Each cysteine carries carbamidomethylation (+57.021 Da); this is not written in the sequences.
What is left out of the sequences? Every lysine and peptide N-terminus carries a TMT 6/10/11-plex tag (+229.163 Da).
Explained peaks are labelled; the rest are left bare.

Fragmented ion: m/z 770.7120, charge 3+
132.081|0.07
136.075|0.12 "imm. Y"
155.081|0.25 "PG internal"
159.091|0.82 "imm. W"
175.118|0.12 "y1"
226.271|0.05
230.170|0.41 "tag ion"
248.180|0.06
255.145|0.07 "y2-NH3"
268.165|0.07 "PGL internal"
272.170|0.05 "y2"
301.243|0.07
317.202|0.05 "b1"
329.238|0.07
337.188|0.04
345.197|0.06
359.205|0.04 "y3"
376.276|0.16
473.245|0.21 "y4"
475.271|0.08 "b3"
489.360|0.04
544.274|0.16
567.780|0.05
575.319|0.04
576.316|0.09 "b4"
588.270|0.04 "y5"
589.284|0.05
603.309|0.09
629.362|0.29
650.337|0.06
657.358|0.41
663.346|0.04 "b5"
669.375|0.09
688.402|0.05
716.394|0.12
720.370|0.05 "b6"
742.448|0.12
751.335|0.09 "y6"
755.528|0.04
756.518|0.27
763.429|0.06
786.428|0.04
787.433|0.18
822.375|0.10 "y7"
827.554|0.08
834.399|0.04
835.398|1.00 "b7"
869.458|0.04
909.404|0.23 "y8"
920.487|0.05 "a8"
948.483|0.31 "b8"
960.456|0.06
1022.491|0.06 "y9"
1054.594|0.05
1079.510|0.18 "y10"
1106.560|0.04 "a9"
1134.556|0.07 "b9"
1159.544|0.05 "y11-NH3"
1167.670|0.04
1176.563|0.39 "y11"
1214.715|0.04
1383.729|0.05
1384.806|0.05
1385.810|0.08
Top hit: SSATSGDIWPGLSAYDNSPR (confident)
PTMs: only the fixed ones
Elemental formula: C97[13C]4H153N26[15N]O35
Error: +0.6 ppm
Bonds covered: 18 of 19
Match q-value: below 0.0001
Protein match: Bcl-2-associated transcription factor 1 (BCLAF1, Q9NYF8)
Position in protein: 205-224
Measured neutral mass: 2309.114 Da
Residues the ladder does not order: S2-A3

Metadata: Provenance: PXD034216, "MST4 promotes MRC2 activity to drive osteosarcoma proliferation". The sample was prepared from Homo sapiens. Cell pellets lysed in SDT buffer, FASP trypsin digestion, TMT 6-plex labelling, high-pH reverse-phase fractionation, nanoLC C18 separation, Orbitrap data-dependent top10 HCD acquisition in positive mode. Sample details: strain: SaOS-2; material: osteosarcoma cells; tmt mix: MST4 overexpression and empty vector control, three replicates each. Enzymatic digestion was performed using trypsin. MS instrument: Orbitrap Fusion | fragmentation: HCD.